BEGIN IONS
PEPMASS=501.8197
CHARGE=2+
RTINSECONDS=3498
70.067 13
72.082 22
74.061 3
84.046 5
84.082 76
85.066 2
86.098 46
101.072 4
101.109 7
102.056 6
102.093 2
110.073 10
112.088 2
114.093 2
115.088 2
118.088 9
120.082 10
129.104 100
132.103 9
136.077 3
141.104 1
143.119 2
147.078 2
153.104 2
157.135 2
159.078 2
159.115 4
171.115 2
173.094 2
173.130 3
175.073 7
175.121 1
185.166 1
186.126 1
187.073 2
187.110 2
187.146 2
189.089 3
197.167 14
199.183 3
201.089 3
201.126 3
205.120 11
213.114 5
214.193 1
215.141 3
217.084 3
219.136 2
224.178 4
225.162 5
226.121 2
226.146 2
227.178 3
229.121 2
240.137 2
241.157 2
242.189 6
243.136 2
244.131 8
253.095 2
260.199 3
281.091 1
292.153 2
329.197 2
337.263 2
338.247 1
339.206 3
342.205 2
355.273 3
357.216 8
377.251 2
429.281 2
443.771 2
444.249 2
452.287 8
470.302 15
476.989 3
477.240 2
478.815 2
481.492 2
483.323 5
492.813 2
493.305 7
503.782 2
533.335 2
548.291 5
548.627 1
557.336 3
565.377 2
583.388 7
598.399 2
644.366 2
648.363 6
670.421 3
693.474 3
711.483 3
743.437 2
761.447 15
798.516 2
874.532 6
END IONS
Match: KLLDKISSV (secure)
Elemental formula: C45H83N11O14
Mass error: +12.7 ppm
Explained intensity: 47%
Cleavages seen: 8 of 8
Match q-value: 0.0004
Protein: Spatacsin (SPG11, Q96JI7)
Position in protein: 2099-2107
Protein's organism: Homo sapiens
Fragment assignments:
84.08: imm K-NH3
86.10: imm L/I
72.08: imm V
470.30: b4+
761.45: y7+
205.12: y2+
118.09: y1+
357.22: internal LDK
452.29: b4-H2O+
493.31: precursor-NH3++
101.11: a1+
242.19: b2+
874.53: y8+
648.36: y6+
225.16: b2-NH3+
224.18: b2-H2O+
693.47: b6-H2O+
355.27: b3+
711.48: b6+
187.11: y2-H2O+
533.34: y5+
598.40: b5+
292.15: y3+
337.26: b3-H2O+
444.25: internal DKIS
798.52: b7+
743.44: y7-H2O+
492.81: precursor-H2O++
342.21: internal LLD
214.19: a2+
338.25: b3-NH3+

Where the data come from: Organism: Homo sapiens. The sample: strain: HAP1; material: cultured cells; extract: HLA class I immunopeptides (W6/32 immunoprecipitation). Digestion protocol: none (no protease). Acquisition details: instrument Q Exactive HF, fragmentation HCD.